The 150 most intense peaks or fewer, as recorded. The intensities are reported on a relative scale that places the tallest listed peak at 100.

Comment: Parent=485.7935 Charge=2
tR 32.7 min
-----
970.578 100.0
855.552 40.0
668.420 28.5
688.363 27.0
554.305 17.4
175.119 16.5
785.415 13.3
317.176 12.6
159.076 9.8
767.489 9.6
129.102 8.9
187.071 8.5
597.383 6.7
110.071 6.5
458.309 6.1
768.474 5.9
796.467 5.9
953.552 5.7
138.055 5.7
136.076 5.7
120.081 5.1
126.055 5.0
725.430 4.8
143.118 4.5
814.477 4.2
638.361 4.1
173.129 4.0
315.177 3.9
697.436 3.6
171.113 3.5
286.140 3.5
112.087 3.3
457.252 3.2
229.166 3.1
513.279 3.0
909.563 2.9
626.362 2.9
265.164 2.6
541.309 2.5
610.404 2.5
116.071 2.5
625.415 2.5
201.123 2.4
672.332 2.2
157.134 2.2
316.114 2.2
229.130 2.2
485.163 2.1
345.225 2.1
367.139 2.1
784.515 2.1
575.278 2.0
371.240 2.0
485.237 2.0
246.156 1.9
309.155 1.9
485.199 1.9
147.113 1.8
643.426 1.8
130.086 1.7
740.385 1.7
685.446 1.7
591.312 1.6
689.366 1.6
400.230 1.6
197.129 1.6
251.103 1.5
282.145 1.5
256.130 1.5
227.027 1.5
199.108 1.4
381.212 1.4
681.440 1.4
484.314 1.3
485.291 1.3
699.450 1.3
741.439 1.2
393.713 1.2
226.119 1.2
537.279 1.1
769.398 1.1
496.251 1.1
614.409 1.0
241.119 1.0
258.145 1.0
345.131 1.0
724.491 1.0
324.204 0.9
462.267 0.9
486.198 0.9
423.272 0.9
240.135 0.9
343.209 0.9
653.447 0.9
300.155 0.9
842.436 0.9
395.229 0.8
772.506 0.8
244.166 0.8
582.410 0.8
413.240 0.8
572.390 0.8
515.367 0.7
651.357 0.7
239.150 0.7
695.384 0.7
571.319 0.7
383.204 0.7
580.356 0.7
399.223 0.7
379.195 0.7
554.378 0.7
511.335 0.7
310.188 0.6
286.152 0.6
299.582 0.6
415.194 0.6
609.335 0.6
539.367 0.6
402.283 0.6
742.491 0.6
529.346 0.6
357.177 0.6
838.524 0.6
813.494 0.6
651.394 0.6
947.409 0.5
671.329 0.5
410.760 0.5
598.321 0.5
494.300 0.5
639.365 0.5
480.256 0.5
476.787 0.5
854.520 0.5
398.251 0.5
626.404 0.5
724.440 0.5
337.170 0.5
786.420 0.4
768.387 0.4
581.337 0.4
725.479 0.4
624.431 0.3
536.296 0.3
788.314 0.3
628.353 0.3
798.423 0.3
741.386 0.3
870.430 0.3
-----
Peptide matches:
- DAVARLVAR | 0.95
Modified residues: none
Elemental formula: C41H75N15O12
Calculated monoisotopic mass: 969.5720 Da
Intensity explained: 52%
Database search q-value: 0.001
Protein match: TIR domain-containing adapter molecule 1 (TICAM1, Q8IUC6)
Residues: 67-75
Fragment ions: 970.58 precursor; 855.55 y8; 668.42 y6-NH3; 175.12 y1; 159.08 a2; 767.49 y7-NH3; 187.07 b2; 597.38 y5-NH3; 458.31 y4; 768.47 a8; 796.47 b8; 725.43 b7; 697.44 a7; 286.14 b3; 112.09 Imm-R-NH3; 513.28 b5; 626.36 b6; 229.13 y2-NH3; 345.23 y3; 784.52 y7; 246.16 y2; 685.45 y6; 496.25 b5-NH3; 614.41 y5; 258.15 a3; 609.34 b6-NH3; 357.18 b4; 838.52 y8-NH3; 476.79 precursor-H2O++; 398.25 AVAR internal

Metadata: organism=Homo sapiens. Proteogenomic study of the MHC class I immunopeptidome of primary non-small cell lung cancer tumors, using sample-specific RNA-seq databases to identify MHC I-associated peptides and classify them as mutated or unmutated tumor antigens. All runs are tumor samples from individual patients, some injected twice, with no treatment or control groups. No enzymatic digestion preceded the measurement of these peptides. Instrument: orbitrap.